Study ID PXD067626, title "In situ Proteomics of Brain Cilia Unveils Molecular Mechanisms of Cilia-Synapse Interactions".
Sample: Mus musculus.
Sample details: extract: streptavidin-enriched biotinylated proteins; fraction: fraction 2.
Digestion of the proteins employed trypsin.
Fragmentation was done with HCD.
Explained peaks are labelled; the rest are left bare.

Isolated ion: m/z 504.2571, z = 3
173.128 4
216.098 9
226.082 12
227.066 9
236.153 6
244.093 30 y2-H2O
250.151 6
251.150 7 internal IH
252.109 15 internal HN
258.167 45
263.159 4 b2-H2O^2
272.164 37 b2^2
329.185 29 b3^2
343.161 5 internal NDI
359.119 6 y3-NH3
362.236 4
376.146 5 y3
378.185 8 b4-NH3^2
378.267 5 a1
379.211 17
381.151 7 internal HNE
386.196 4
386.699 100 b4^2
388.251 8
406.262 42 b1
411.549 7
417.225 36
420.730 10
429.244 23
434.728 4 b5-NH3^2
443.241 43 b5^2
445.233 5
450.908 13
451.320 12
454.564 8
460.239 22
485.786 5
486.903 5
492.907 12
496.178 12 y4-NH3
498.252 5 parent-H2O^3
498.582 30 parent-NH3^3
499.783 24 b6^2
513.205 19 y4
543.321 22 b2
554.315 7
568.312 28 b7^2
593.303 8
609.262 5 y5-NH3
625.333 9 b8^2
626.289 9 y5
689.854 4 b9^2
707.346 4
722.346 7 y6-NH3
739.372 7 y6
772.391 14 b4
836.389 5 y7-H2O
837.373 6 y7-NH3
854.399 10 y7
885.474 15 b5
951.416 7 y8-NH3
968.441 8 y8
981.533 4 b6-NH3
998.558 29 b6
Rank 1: (tmtpro)-THNDIIHNEN [99%]
Molecular formula: C57[13C]7H100N18[15N]2O22 | Monoisotopic mass: 1509.7497 Da | Matched intensity: 68% | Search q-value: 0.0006 | Species: Mus musculus | Observed mass: 1509.749 Da | Peptide ends: one end was not made by the enzyme | Stretches of unproven order: none